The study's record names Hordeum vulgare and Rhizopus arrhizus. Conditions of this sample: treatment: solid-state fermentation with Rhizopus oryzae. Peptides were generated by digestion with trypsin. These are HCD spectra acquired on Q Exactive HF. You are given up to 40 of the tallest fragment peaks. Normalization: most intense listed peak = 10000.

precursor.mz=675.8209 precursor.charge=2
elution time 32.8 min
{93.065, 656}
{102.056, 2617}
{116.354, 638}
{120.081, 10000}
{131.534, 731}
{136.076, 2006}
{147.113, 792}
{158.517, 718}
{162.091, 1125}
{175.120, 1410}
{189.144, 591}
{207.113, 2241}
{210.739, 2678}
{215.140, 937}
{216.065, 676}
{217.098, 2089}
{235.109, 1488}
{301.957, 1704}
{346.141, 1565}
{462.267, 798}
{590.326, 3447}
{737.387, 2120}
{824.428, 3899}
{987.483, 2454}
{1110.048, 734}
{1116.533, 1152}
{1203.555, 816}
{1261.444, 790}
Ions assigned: 102.056: imm(E), 120.081: imm(F), 136.076: imm(Y), 175.120: y1, 207.113: a2, 217.098: b2-18, 235.109: b2, 346.141: b3-18, 462.267: y4, 590.326: y6, 737.387: y7, 824.428: y8, 987.483: y9, 1116.533: y10, 1203.555: y11
Sequences that fit:
1. FSEYSFGATVSR (0.99)
Intensity explained: 75%; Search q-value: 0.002; Measured neutral mass: 1349.627 Da